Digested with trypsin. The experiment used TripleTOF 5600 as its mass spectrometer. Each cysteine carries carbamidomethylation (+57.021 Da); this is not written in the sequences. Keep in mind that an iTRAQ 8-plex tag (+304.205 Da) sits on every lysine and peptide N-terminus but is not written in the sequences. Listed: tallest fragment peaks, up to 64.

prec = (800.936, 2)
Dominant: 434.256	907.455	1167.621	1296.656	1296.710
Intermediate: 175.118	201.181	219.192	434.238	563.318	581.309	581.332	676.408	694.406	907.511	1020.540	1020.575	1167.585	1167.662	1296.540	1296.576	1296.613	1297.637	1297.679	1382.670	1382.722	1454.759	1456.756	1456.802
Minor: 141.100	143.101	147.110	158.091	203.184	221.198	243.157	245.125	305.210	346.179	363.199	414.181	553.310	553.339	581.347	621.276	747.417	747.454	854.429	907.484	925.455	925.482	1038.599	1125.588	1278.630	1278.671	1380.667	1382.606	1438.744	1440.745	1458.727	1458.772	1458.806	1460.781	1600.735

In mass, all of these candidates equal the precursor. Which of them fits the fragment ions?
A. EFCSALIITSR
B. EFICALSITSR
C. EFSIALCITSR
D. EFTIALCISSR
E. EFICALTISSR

Option B. Compare the matched b and y ions: 7 for A, 13 for B, 7 for C, 5 for D and 11 for E.

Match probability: 0.99
Identified fragments: y(8) (907.455), y(10) (1167.621), b(1) (434.256), y(1) (175.118), b(3) (694.406), y(5) (563.318), y(9) (1020.540), b(2) (581.332), y(6) (676.408), y(3) (363.199), a(2) (553.339), y(1)-NH3 (158.091), y(3)-NH3 (346.179), b(4) (854.429), b(5) (925.482), y(2)-NH3 (245.125), b(7) (1125.588)